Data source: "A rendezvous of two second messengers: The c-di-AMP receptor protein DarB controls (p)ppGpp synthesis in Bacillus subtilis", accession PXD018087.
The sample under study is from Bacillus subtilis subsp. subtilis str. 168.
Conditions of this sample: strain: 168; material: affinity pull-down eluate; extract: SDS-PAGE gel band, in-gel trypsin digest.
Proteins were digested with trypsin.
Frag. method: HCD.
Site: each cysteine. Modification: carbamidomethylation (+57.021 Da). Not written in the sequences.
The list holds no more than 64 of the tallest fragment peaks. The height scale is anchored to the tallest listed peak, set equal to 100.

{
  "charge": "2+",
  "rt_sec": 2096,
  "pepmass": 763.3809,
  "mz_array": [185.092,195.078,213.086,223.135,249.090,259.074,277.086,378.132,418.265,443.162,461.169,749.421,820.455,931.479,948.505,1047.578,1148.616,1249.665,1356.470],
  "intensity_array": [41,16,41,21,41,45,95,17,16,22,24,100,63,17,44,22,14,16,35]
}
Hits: {"M[Oxidation]ETTVQAPFSGTIK": "confident"}
Monoisotopic mass: 1524.7494 Da; Precursor mass error: -1.4 ppm; Matched intensity: 80%; Cleavages seen: 7 of 13; Taxon: Bacillus subtilis; Neutral mass: 1524.747 Da; Order not fixed by the main ion series: M1-E2, P8-S10, G11-K14
Peaks accounted for:
m/z 749.42: y(7)
m/z 277.09: b(2)
m/z 820.46: y(8)
m/z 259.07: b(2)-H2O
m/z 948.51: y(9)
m/z 249.09: a(2)
m/z 213.09: b(2)-CH4SO
m/z 461.17: b(4)-H2O
m/z 1047.58: y(10)
m/z 931.48: y(9)-NH3
m/z 378.13: b(3)
m/z 1249.67: y(12)
m/z 418.27: y(4)
m/z 1148.62: y(11)